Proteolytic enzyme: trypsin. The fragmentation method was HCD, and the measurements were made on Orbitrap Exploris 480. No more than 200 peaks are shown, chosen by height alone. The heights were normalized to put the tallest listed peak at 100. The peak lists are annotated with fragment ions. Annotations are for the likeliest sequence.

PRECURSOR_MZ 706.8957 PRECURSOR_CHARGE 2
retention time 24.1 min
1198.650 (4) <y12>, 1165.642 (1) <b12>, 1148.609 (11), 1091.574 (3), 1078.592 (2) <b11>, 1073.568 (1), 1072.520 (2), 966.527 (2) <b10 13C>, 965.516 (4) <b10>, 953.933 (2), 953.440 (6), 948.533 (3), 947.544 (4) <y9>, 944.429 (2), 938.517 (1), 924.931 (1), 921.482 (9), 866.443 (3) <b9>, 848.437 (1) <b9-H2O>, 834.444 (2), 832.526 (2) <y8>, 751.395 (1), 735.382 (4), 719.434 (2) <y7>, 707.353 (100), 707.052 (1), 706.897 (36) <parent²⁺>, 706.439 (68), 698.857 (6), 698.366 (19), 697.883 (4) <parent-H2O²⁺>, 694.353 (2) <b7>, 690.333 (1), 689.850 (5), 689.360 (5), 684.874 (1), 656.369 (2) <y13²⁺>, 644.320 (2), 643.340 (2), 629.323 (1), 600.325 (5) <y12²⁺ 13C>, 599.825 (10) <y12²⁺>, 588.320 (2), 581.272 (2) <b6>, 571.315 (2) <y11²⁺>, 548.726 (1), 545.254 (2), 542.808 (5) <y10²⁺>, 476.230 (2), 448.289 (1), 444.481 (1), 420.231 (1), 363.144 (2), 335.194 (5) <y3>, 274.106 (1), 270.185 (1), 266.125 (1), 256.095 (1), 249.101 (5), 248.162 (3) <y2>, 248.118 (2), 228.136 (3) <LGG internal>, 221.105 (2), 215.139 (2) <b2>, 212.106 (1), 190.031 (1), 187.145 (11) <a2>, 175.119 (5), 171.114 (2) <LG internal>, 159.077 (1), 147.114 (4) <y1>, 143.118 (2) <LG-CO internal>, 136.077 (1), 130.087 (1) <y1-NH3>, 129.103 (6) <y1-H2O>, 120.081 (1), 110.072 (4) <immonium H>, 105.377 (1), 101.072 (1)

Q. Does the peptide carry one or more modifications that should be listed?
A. No modifications to list.

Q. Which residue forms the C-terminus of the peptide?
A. K, that is, lysine.

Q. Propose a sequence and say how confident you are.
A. TLGGHDLTAVISTK (confidence 0.99)

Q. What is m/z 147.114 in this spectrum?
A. Identity of m/z 147.114: y1 - the last residue (K), charge 1+.

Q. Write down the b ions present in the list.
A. b2, b6, b7, b9, b10, b11 and b12.

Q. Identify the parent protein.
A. Molybdenum-pterin-binding protein (C3Y92_14650, A0A4P6HNP2, Solidesulfovibrio carbinolicus), residues 254 to 267.